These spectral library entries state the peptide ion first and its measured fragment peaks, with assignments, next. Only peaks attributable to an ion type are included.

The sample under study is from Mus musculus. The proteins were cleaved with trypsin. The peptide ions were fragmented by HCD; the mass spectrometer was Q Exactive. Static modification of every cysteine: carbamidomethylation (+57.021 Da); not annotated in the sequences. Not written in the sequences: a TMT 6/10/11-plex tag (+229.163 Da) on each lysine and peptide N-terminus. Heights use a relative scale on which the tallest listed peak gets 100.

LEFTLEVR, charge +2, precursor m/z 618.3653
102.06 (7) [imm. E]; 112.09 (7) [imm. R-NH3]; 120.08 (10) [imm. F]; 157.11 (5) [y1-H2O]; 158.09 (24) [y1-NH3];
175.12 (63) [y1]; 187.14 (3) [int TL-CO]; 215.14 (5) [int TL]; 230.17 (64) [whole tag]; 243.13 (5) [int LE];
257.16 (15) [y2-NH3]; 274.19 (100) [y2]; 315.26 (15) [a1]; 343.25 (19) [b1]; 444.30 (7) [a2];
472.30 (34) [b2]; 591.37 (5) [a3]; 692.42 (5) [a4]; 702.40 (16) [b4-H2O]; 720.41 (33) [b4];
764.43 (12) [y6]; 805.51 (3) [a5]; 815.49 (6) [b5-H2O]; 833.50 (15) [b5]; 875.46 (3) [y7-H2O];
893.47 (7) [y7]; 934.55 (4) [a6]; 962.54 (23) [b6]
Confidence in the match: almost certain, 99%

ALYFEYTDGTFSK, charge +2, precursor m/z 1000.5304
120.08 (7) [imm. F]; 136.08 (5) [imm. Y]; 230.17 (100) [whole tag]; 273.21 (22) [a1]; 301.21 (54) [b1];
376.28 (27) [y1]; 386.30 (13) [a2]; 414.29 (39) [b2]; 463.31 (14) [y2]; 549.36 (9) [a3];
577.36 (26) [b3]; 610.38 (6) [y3]; 696.43 (5) [a4]; 711.42 (4) [y4]; 724.42 (10) [b4];
768.45 (21) [y5]; 825.47 (4) [a5]; 853.47 (12) [b5]; 883.47 (4) [y6]; 984.52 (4) [y7];
1016.53 (3) [b6]; 1147.58 (4) [y8]; 1232.60 (3) [b8]
Confidence in the match: almost certain, 99%

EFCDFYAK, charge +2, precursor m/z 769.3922
120.08 (6) [imm. F]; 136.08 (11) [imm. Y]; 230.17 (100) [whole tag]; 276.07 (3) [int CD]; 308.11 (2) [int FC];
331.22 (29) [a1]; 359.21 (39) [b1]; 376.28 (36) [y1]; 423.13 (8) [int FCD]; 447.31 (29) [y2];
478.29 (9) [a2]; 506.28 (12) [b2]; 610.38 (14) [y3]; 638.32 (6) [a3]; 666.31 (7) [b3];
757.45 (23) [y4]; 781.34 (48) [b4]; 872.47 (5) [y5]; 900.41 (4) [a5]; 928.41 (14) [b5];
1032.50 (3) [y6]; 1063.47 (5) [a6]; 1091.47 (7) [b6]; 1162.51 (4) [b7]; 1179.57 (5) [y7]
Confidence in the match: almost certain, 99%